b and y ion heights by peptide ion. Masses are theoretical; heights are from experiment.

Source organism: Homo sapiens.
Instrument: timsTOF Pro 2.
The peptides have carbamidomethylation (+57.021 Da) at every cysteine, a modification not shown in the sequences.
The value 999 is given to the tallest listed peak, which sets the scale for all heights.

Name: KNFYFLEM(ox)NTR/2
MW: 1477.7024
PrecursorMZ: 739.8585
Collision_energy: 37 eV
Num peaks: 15
243.145 390 b(2)
390.210 563 y(3)
390.214 369 b(3)
537.245 256 y(4)
553.277 625 b(4)
666.288 339 y(5)
700.345 689 b(5)
779.372 483 y(6)
813.429 243 b(6)
926.440 999 y(7)
942.472 158 b(7)
1089.503 214 y(8)
1089.507 120 b(8)
1236.572 382 y(9)
1350.615 123 y(10)

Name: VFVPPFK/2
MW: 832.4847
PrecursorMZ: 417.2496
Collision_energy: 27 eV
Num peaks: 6
247.144 521 b(2)
294.181 429 y(2)
391.234 678 y(3)
488.287 999 y(4)
587.355 281 y(5)
734.424 642 y(6)

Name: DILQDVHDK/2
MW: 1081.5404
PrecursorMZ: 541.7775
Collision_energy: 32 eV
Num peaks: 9
342.202 999 b(3)
399.199 530 y(3)
498.267 177 y(4)
585.288 585 b(5)
613.294 987 y(5)
741.353 774 y(6)
821.415 67 b(7)
854.437 652 y(7)
936.442 500 b(8)

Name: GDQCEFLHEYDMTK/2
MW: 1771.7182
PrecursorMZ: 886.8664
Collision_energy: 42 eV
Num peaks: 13
248.160 999 y(2)
301.114 577 b(3)
379.201 679 y(3)
461.145 679 b(4)
494.228 896 y(4)
657.291 453 y(5)
737.256 679 b(6)
786.334 659 y(6)
923.393 551 y(7)
987.399 628 b(8)
1036.477 716 y(8)
1116.442 324 b(9)
1525.572 221 b(12)

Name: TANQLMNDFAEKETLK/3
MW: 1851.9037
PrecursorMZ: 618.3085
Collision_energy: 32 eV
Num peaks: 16
260.197 580 y(2)
409.735 528 y(7)++
490.287 483 y(4)
528.278 270 b(5)
597.804 370 y(10)++
618.382 471 y(5)
659.318 290 b(6)
663.324 785 y(11)++
682.319 483 b(12)++
719.866 999 y(12)++
747.425 326 y(6)
783.895 745 y(13)++
818.462 395 y(7)
840.917 576 y(14)++
876.435 660 y(15)++
1080.557 286 y(9)

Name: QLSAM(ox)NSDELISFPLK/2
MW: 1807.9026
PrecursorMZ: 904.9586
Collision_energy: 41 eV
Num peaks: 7
242.150 999 b(2)
357.250 385 y(3)
504.318 837 y(4)
591.350 871 y(5)
704.434 283 y(6)
1061.588 655 y(9)
1262.663 513 y(11)

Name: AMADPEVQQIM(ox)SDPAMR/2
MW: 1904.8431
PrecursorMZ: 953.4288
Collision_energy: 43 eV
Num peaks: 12
389.149 717 b(4)
474.249 887 y(4)
486.202 793 b(5)
615.244 417 b(6)
676.308 758 y(6)
714.313 999 b(7)
823.344 288 y(7)
936.428 858 y(8)
970.430 429 b(9)
1064.486 382 y(9)
1192.545 817 y(10)
1432.608 376 b(13)